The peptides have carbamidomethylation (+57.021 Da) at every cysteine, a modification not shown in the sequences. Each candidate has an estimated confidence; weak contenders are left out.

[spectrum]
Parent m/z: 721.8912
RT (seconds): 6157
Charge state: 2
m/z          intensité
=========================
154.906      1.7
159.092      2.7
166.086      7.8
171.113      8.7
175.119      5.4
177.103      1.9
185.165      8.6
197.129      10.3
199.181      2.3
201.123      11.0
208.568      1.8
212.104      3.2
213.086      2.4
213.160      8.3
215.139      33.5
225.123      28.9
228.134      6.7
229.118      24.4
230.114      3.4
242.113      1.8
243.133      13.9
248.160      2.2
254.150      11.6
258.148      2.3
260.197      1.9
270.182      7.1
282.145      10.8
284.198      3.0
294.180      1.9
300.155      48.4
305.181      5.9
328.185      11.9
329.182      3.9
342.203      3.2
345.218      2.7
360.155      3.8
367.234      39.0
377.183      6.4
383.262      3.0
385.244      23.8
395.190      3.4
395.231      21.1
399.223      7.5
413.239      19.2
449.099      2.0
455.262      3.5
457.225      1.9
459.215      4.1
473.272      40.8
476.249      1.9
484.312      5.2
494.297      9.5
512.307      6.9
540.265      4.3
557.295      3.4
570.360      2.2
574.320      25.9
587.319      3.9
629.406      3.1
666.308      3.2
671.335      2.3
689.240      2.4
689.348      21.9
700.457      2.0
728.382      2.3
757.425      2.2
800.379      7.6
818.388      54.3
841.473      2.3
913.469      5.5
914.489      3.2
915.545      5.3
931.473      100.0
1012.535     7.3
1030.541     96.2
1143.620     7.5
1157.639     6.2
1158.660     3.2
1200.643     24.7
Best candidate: ELGIVLEDTPAGTK
Confidence: 99%
Other candidates: none close
Formula: C63H107N15O23
Calculated monoisotopic mass: 1441.7664 Da
Error: +1.0 ppm
Explained intensity: 75%
Backbone bonds with an ion: 10 of 13
Organism: Aquifex aeolicus
Order taken from the database: E1-L2, P10-A11, T13-K14
Fragment ions: int(LG) 171.113, int(IV-CO) 185.165, int(AGT-H2O) 212.104, int(IV) 213.160, a(2) 215.139, b(2)-H2O 225.123, int(AGT) 230.114, b(2) 243.133, y(2) 248.160, int(GIV) 270.182, b(3)-H2O 282.145, int(LGI) 284.198, b(3) 300.155, y(3) 305.181, int(VLE) 342.203, int(LGIV) 383.262, a(4) 385.244, b(4)-H2O 395.231, b(4) 413.239, y(5)-H2O 455.262, int(VLED) 457.225, y(5) 473.272, a(5) 484.312, b(5)-H2O 494.297, b(5) 512.307, y(6)-NH3 557.295, y(6) 574.320, y(7)-H2O 671.335, y(7) 689.348, y(8)-H2O 800.379, y(8) 818.388, y(9)-H2O 913.469, y(9) 931.473, y(10)-H2O 1012.535, y(10) 1030.541, y(11) 1143.620, y(12) 1200.643

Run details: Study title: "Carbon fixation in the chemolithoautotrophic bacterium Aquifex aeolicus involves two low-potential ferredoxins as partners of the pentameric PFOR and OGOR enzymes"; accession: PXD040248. This sample is of Aquifex aeolicus origin. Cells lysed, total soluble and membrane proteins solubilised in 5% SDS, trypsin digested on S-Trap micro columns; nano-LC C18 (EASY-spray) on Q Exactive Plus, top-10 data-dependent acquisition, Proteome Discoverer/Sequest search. Sample details: strain: VF5; material: cells; medium: SME mineral medium with thiosulfate under H2/CO2; time: late exponential phase; extract: total protein extract (5% SDS), S-Trap digestion. Digestion protease: trypsin. Ions fragmented via HCD.